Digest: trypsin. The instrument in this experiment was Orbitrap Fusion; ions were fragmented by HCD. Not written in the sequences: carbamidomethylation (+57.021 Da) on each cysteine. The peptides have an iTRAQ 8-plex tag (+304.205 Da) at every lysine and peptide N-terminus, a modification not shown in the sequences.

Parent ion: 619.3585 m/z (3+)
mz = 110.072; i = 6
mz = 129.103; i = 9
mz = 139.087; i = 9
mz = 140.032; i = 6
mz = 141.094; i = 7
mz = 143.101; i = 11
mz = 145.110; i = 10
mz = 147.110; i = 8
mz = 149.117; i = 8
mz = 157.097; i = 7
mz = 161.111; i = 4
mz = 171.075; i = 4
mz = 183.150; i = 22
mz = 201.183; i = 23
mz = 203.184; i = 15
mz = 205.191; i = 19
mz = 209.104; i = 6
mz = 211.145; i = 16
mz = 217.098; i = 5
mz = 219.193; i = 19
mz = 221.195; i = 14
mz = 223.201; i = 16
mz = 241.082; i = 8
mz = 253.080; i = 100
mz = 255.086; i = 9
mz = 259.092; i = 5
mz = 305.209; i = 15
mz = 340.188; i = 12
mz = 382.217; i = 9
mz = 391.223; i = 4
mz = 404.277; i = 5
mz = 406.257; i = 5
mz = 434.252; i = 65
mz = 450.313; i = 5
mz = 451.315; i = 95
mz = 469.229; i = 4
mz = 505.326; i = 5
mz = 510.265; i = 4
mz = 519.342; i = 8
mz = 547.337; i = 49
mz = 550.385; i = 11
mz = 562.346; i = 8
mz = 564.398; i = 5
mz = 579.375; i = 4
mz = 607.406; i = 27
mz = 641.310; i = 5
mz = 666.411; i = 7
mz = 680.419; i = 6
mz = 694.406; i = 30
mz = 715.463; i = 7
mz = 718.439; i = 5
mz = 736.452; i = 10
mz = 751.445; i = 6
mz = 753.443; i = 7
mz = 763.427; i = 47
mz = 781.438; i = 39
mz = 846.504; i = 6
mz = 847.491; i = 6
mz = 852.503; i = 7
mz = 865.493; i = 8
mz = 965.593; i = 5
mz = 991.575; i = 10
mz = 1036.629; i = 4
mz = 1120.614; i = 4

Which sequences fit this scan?
EIFSPLEEGVK [0.99]

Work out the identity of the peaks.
{"451.315": "y1", "550.385": "y2", "607.406": "y3", "736.452": "y4", "865.493": "y5", "434.252": "b1", "547.337": "b2", "694.406": "b3", "781.438": "b4", "991.575": "b6", "1120.614": "b7", "718.439": "y4-H2O", "763.427": "b4-H2O", "406.257": "a1", "519.342": "a2", "666.411": "a3", "753.443": "a4", "129.103": "internal GV-CO", "157.097": "internal GV", "183.150": "internal PL-CO", "211.145": "internal PL", "241.082": "internal EE-H2O", "259.092": "internal EE", "340.188": "internal PLE", "469.229": "internal PLEE"}

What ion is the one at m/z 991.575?
m/z 991.575 is labelled b6, which refers to the first 6 residues (EIFSPL), charge 1+.

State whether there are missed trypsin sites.
None present.

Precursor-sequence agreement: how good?
Taking 619.3590 as the calculated m/z, the error equals -0.8 ppm.

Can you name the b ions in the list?
b1, b2, b3, b4, b6 and b7.